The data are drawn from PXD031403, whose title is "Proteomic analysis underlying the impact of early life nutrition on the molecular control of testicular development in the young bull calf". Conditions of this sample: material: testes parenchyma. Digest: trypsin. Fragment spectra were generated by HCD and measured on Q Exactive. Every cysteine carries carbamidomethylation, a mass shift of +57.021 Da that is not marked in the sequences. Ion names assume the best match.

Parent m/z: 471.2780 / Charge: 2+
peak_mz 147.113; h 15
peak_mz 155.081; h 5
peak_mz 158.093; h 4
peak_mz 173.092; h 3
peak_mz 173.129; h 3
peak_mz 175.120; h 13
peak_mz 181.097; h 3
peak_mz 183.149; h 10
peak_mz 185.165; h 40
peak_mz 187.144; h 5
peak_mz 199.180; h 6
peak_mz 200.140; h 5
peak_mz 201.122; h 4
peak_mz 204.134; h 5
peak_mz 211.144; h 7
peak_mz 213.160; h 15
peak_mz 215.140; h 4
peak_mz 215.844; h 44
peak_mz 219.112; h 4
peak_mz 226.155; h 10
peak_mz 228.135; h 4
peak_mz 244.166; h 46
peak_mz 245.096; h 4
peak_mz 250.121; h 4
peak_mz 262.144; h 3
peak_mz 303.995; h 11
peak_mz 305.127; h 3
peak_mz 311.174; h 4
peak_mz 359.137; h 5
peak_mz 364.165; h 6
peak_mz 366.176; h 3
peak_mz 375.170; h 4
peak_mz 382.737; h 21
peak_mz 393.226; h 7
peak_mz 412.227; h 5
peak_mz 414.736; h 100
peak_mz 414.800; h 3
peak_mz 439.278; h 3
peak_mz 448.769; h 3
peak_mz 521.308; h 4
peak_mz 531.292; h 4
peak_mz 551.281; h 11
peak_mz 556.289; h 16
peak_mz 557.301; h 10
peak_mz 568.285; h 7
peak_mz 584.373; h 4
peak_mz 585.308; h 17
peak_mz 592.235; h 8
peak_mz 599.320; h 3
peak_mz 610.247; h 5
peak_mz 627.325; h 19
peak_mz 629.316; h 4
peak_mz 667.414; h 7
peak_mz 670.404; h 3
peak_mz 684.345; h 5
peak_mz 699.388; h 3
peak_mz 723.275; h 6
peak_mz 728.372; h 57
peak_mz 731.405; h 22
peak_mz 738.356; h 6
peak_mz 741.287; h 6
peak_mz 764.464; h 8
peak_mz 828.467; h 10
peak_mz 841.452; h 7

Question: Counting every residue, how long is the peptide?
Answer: 8 amino acid residues.

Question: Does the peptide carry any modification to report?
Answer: Yes, the peptide has oxidation on M3.

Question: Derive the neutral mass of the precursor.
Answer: Take the m/z, subtract 1.00728, multiply what remains by 2, and you get 940.541 Da.

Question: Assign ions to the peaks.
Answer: 147.11 y1 | 183.15 a2 | 211.14 b2 | 226.16 y2-H2O | 244.17 y2 | 359.14 internal-PM[+15.9949]N | 375.17 internal-M[+15.9949]NL | 382.74 y7-CH4SO++ | 414.74 y7++ | 439.28 precursor-CH4SO++ | 521.31 b5-CH4SO | 568.29 b5-NH3 | 584.37 y5 | 585.31 b5 | 667.41 y6-CH4SO | 731.41 y6 | 764.46 y7-CH4SO | 828.47 y7

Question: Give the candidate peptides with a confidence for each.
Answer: LPM[+15.9949]NLLPK (99%)
Likely also present: VLTAYAFR [z=2] - 175.12 y1 | 213.16 b2 | 393.23 y3 | 556.29 y4 | 627.33 y5 | 728.37 y6 | 841.45 y7